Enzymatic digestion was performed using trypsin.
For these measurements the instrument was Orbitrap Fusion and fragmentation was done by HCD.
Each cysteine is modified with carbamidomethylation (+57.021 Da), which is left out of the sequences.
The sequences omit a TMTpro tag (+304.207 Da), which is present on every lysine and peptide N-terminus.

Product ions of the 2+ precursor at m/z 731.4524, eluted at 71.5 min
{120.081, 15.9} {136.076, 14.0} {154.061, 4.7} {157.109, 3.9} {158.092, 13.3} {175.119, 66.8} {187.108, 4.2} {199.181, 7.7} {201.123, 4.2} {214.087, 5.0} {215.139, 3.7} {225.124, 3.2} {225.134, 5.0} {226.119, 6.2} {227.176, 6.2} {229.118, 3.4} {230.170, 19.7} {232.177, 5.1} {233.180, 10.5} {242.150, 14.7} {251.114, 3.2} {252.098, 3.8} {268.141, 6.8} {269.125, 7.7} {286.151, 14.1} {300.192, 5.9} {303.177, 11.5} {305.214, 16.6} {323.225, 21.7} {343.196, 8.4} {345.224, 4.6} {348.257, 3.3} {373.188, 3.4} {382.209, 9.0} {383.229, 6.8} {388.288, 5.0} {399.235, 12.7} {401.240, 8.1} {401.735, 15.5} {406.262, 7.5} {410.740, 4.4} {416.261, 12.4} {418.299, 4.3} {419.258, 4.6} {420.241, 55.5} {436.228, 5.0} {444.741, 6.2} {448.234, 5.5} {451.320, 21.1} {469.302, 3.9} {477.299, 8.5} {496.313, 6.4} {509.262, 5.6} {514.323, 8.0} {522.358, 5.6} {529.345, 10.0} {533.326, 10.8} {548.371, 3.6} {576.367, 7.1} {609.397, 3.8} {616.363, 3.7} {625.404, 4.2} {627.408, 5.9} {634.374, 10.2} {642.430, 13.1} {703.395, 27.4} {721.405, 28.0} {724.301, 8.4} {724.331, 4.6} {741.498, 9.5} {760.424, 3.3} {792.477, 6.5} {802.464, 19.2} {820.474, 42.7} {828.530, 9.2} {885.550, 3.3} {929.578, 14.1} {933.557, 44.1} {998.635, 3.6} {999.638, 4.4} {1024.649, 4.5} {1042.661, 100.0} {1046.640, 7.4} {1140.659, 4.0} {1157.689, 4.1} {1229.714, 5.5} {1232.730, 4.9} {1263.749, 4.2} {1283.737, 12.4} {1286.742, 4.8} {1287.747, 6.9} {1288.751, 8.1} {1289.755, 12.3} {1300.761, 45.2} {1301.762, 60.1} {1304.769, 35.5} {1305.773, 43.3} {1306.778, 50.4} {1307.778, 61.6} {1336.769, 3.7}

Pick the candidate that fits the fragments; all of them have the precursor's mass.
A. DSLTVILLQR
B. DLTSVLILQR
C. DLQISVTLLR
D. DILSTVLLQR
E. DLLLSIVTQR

B
Counting the matched b and y ions gives 12 for A, 16 for B, 5 for C, 10 for D and 6 for E.

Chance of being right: 99%
Assignments: 157.109 is y1-H2O+; 158.092 is y1-NH3+; 175.119 is y1+; 187.108 is internal-SV; 199.181 is internal-LI-CO; 215.139 is internal-LT; 227.176 is internal-LI; 242.150 is internal-LQ; 286.151 is y2-NH3+; 300.192 is internal-SVL; 303.177 is y2+; 305.214 is intact tag; 399.235 is y3-NH3+; 401.240 is internal-LTSV; 416.261 is y3+; 420.241 is b1+; 529.345 is y4+; 533.326 is b2+; 616.363 is b3-H2O+; 625.404 is y5-NH3+; 634.374 is b3+; 642.430 is y5+; 703.395 is b4-H2O+; 721.405 is b4+; 741.498 is y6+; 792.477 is a5+; 802.464 is b5-H2O+; 820.474 is b5+; 828.530 is y7+; 929.578 is y8+; 933.557 is b6+; 1024.649 is y9-H2O+; 1042.661 is y9+; 1046.640 is b7+